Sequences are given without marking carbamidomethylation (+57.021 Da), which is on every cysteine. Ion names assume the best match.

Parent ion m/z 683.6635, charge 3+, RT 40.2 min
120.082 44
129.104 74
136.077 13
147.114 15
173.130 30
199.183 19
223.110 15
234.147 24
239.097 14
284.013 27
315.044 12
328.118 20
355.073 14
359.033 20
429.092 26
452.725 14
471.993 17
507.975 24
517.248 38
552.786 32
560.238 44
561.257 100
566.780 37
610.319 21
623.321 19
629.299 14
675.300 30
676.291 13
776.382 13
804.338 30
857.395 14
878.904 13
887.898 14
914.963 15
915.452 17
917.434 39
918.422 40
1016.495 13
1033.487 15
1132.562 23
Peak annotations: y1 +K 147.11, y2 +S 234.15, y5 +PDD 561.26, y6 +N 675.30, y7 +E 804.34, y8 +L 917.43, y9 +V 1016.50, b5 629.30, b6 +F 776.38, b7^2+ +Q 452.73, b8 +E 1033.49, b8^2+ 517.25, b9 +V 1132.56, b9^2+ 566.78, b10^2+ +L 623.32, y1-H2O 129.10, y15-NH3^2+ 878.90, int. PDD 328.12, imm(F) 120.08
Candidate peptides:
* FKESHFQEVLENPDDSK: very strong
Explained intensity: 57%
Bond coverage: 10 of 16
Organism: Homo sapiens

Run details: Species sampled: Homo sapiens. Proteolysis was carried out with trypsin. Which fragmentation method? HCD.